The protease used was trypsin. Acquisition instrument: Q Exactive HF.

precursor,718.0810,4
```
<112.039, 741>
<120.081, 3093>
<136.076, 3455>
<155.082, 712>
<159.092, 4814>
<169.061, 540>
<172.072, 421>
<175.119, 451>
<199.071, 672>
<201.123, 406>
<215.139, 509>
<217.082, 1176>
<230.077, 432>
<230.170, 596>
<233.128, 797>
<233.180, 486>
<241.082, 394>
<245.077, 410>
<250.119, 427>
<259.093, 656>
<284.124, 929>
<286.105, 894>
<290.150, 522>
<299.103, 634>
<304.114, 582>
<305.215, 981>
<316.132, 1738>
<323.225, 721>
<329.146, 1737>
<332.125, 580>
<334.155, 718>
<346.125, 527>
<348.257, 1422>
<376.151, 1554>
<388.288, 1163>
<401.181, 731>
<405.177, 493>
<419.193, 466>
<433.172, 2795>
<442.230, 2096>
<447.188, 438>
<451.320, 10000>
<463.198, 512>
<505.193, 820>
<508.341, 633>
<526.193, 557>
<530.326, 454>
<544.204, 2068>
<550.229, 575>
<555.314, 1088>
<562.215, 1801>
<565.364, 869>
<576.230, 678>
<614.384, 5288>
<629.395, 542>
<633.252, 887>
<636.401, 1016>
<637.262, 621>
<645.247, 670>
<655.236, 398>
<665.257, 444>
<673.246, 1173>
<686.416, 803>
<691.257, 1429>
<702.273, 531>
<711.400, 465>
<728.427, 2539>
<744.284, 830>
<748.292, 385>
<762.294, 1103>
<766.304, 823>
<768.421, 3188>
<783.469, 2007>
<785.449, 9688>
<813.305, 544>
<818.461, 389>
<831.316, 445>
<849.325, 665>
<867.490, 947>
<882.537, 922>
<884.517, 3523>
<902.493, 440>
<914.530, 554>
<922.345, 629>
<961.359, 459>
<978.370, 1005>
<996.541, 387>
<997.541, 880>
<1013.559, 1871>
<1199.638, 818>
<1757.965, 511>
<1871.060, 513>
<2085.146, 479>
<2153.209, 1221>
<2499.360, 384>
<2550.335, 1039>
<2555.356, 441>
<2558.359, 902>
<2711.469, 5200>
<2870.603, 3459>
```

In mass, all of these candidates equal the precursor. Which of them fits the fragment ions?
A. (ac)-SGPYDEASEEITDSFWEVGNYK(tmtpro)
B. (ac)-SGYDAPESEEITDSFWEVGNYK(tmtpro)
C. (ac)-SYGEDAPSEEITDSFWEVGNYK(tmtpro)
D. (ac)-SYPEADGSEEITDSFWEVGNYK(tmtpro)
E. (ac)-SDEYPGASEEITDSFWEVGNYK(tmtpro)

(ac)-SGPYDEASEEITDSFWEVGNYK(tmtpro), option A. The counts of b and y ions that match are 14 for A, 11 for B, 10 for C, 10 for D and 12 for E.

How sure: 99%
Fragment annotation: y1 +K(tmtpro) = 451.320 | y2 +Y = 614.384 | y3 +N = 728.427 | y4 +G = 785.449 | y5 +V = 884.517 | y6 +E = 1013.559 | y7 +W = 1199.638 | b3 +(ac)-SGP = 284.124 | b4 +Y = 447.188 | b5 +D = 562.215 | b6 +E = 691.257 | b7 +A = 762.294 | b8 +S = 849.325 | b9 +E = 978.370 | y3-17 = 711.400 | y4-17 = 768.421 | y5-17 = 867.490 | y6-17 = 996.541 | b2-18 = 169.061 | b5-18 = 544.204 | b6-18 = 673.246 | b7-18 = 744.284 | b8-18 = 831.316 | a4 = 419.193 | int. GP = 155.082 | int. GN = 172.072 | int. SE-18 = 199.071 | int. IT = 215.139 | int. SE = 217.082 | int. EE-18 = 241.082 | int. DE = 245.077 | int. EE = 259.093 | int. TDS-18 = 286.105 | int. TDS = 304.114 | int. WE = 316.132 | int. FW = 334.155 | int. SEE = 346.125 | int. PYD = 376.151 | int. GPYD = 433.172 | int. FWE = 463.198 | int. PYDE = 505.193 | int. SFWE = 550.229 | int. PYDEA = 576.230 | imm. F = 120.081 | imm. Y = 136.076 | imm. W = 159.092 | cleaved tag = 305.215